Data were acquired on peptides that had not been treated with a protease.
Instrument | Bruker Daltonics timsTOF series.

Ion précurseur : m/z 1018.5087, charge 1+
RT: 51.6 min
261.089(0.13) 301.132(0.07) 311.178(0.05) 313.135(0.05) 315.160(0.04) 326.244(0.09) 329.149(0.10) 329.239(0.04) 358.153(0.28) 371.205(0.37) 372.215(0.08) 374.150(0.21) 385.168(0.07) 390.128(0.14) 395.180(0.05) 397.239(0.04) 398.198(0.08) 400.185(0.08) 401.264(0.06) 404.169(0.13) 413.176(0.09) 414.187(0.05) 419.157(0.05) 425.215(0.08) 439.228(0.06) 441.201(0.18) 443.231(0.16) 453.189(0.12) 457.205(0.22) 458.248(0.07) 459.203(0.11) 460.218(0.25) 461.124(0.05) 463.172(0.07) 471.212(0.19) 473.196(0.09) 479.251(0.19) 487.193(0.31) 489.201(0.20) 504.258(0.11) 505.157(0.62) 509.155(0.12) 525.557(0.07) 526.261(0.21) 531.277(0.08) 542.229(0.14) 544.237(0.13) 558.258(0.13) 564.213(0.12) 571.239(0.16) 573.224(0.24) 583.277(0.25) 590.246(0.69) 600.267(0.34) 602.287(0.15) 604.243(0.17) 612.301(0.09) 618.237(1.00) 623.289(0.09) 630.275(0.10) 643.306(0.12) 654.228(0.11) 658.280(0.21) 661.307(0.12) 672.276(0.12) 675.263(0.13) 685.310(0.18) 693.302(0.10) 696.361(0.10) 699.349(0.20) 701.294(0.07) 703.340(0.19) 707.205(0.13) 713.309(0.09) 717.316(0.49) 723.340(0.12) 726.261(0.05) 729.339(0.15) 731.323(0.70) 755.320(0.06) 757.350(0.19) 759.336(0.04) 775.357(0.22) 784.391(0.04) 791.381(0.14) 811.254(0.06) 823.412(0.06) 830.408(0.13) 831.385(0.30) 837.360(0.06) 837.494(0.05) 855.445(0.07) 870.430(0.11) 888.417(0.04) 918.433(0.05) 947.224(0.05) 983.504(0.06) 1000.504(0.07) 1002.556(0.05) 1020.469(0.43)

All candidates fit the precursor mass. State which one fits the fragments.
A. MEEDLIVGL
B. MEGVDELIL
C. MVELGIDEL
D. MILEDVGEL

A = MEEDLIVGL. The number of matched b and y ions is 7 for A, 1 for B, 0 for C and 2 for D.

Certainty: secure
Annotation: 261.089 [b2]; 390.128 [b3]; 401.264 [y4]; 505.157 [b4]; 590.246 [a5]; 618.237 [b5]; 713.309 [b6-18]; 731.323 [b6]; 830.408 [b7]; 1000.504 [parent-18]